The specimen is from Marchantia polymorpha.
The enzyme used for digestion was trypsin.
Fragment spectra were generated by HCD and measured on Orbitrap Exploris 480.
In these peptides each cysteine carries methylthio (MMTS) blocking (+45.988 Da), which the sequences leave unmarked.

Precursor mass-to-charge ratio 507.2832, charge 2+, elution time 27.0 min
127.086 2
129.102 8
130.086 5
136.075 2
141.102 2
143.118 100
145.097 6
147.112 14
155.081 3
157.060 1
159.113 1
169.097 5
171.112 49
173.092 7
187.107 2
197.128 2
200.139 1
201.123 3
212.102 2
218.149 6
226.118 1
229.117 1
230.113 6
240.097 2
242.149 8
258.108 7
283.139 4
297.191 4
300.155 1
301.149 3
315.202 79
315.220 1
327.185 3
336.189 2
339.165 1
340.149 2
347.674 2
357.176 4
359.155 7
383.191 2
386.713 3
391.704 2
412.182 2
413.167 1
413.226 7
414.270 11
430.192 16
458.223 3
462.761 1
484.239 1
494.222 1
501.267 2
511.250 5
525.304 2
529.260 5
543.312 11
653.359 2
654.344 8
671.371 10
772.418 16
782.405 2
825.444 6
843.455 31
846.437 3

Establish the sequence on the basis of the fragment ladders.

With m/z 507.2832 and charge 2+, the precursor has a neutral mass of 1012.552 Da.

y-ion ladder, read starting at the C-terminus, from H2O plus a proton (19.018):
y1 147.112: +128.094 = K
y2 218.149: +71.037 = A
y3 315.202: +97.053 = P
y4 414.270: +99.068 = V
y5 543.312: +129.042 = E
y6 671.371: +128.059 = Q
y7 772.418: +101.047 = T
y8 843.455: +71.037 = A
From: last y ion; to: whole peptide (MH+); difference: 170.10 = perhaps A + V, or G + L/I (order unknown)

From a start of one proton (1.007), the b ions read from the N-terminal end:
b2 171.112: +170.105 = perhaps A + V, or G + L/I (order unknown)
b3 242.149: +71.037 = A

What the steps support is <gap 170.105>ATQEVPAK; they leave the rest open.

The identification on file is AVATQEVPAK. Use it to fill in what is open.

170.105: AV, 170.106 by calculation
Whole peptide: calculated 1012.555 Da, measured 1012.552.

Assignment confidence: confident, 99%
Peak annotations: 143.118 a2 | 315.202 y3 | 171.112 b2 | 843.455 y8 | 430.192 ATQE internal | 772.418 y7 | 147.112 y1 | 414.270 y4 | 543.312 y5 | 671.371 y6 | 129.102 y1-H2O | 654.344 y6-NH3 | 242.149 b3 | 413.226 y8-H2O++ | 173.092 AT internal | 258.108 QE internal | 359.155 TQE internal | 218.149 y2 | 825.444 y8-H2O | 230.113 TQ internal | 145.097 AT-CO internal | 169.097 PA internal | 130.086 y1-NH3 | 357.176 QEV internal | 283.139 ATQ-H2O internal | 297.191 y3-H2O | 386.713 y7++ | 327.185 y6-H2O++ | 301.149 ATQ internal | 458.223 TQEV internal | 201.123 y2-NH3 | 155.081 AT-H2O internal | 141.102 PA-CO internal | 653.359 y6-H2O | 197.128 VP internal | 240.097 QE-H2O internal | 525.304 y5-H2O | 336.189 y6++ | 212.102 TQ-H2O internal | 462.761 y9-H2O++ | 339.165 QEV-H2O internal | 229.117 EV internal | 200.139 y2-H2O